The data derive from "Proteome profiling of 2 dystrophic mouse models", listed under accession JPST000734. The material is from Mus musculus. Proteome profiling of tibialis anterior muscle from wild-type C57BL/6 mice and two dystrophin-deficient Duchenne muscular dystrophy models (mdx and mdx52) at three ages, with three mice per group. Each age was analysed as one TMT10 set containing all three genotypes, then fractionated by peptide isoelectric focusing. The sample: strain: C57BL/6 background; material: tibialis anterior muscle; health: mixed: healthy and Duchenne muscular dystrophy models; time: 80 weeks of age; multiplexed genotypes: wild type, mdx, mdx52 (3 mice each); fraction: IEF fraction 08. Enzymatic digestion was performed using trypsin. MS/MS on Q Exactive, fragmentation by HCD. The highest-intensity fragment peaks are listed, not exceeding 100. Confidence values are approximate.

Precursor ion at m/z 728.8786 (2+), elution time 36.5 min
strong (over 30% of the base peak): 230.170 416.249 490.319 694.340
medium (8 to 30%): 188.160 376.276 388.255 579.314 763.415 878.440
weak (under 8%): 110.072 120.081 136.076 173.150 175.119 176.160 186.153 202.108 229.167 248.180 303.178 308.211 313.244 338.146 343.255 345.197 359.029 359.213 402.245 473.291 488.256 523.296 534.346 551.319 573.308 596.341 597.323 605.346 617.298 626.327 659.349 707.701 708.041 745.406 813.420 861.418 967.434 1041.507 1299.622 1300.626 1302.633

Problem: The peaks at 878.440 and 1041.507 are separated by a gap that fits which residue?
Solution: Gap of 163.067 observed, consistent with residue mass 163.063 for tyrosine (Y).

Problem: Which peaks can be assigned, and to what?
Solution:
376.28 y1 +K[TMT6plex]
490.32 y2 +N
605.35 y3 +D
763.42 y5 +GT
878.44 y6 +N[Deamidated]
1041.51 y7 +Y
416.25 b1 +[TMT6plex]-W
579.31 b2 +Y
694.34 b3 +N[Deamidated]
967.43 b6 +GTD
473.29 y2-NH3
745.41 y5-H2O
861.42 y6-NH3
388.26 a1
551.32 a2
136.08 Imm-Y
230.17 whole tag

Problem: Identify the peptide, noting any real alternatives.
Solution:
1. [TMT6plex]-WYN[Deamidated]GTDNK[TMT6plex] [99%]

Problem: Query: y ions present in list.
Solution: y1, y2, y3, y5, y6 and y7.